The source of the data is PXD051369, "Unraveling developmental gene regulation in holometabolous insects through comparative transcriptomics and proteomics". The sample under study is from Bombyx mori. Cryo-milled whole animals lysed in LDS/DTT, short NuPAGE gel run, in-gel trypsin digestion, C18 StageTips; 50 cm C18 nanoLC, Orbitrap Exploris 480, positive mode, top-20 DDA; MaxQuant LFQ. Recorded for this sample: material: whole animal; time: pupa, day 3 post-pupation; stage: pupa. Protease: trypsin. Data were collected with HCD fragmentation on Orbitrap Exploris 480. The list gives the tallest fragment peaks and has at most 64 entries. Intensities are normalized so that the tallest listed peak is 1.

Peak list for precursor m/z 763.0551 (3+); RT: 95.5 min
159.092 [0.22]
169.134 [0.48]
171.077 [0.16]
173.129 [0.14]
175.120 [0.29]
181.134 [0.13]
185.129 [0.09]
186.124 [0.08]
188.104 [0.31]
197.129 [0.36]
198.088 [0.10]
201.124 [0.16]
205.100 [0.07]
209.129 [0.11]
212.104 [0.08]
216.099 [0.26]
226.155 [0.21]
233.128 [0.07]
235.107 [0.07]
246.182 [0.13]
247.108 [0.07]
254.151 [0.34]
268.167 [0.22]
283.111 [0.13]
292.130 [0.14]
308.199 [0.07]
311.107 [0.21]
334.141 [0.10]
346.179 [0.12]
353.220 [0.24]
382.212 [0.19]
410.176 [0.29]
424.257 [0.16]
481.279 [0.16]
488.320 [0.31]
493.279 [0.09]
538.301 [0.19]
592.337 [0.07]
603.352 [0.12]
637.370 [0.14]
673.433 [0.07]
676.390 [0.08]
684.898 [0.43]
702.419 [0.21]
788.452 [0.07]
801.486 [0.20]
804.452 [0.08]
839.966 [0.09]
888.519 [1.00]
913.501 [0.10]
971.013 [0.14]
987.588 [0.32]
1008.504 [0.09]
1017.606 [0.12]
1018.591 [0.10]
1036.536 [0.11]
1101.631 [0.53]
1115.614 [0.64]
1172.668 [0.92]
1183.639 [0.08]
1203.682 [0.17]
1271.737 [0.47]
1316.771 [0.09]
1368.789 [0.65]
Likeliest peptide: NTMDFAYQLWTKDGKEIVK
Match confidence: near certain
Mods: none; Molecular formula: C104H159N25O31S; Calculated mass: 2286.1355 Da; Matched intensity: 15%; Cleavages seen: 11 of 18; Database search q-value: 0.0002; Precursor neutral mass: 2286.143 Da; Residues whose order the peaks leave open: N1-T2, Y7-Q8, T11-K12, G14-I17, V18-K19
What each peak is: 159.092 [immonium W], 188.104 [a2], 198.088 [b2-18], 216.099 [b2], 246.182 [y2], 673.433 [y6], 788.452 [y7], 804.452 [y13(2+)], 839.966 [y14(2+)], 913.501 [y15(2+)], 971.013 [y16(2+)], 1017.606 [y9], 1036.536 [y17(2+)], 1203.682 [y10], 1316.771 [y11]